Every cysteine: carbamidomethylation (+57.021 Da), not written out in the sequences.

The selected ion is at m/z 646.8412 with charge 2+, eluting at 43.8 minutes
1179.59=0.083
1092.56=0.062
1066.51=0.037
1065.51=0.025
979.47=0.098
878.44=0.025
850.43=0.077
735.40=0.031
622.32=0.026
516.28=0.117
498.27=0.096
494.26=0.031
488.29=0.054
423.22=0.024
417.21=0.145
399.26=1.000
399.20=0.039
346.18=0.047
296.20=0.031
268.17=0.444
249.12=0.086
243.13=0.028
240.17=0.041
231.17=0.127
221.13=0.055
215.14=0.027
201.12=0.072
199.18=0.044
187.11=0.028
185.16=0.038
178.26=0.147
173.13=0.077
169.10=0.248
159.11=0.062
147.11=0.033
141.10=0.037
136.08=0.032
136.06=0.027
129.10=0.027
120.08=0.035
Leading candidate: ISLEDIQAFEK
Confidence in the match: 0.99
Modified residues: none
Formula: C58H93N13O20
Precursor error: +1.4 ppm
Matched intensity: 19%
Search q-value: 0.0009
Protein match: DnaJ homolog subfamily C member 9 (DNAJC9, Q8WXX5)
Organism: Homo sapiens
Order not fixed by the main ion series: F9-E10
Assignments:
- immonium F, 120.08
- y1-H2O+, 129.10
- y1+, 147.11
- a2+, 173.13
- b2+, 201.12
- b3-H2O+, 296.20
- y3+, 423.22
- y4+, 494.26
- y5+, 622.32
- y6+, 735.40
- y7+, 850.43
- y8+, 979.47
- y9+, 1092.56
- y10+, 1179.59

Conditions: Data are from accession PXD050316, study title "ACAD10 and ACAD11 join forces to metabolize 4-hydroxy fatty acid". Organism(s): Homo sapiens. Sample conditions: material: cell lysate affinity pull-down; extract: anti-HA pull-down. The peptides come from proteins digested with trypsin. The instrument in this experiment was Orbitrap Fusion Lumos; ions were fragmented by HCD.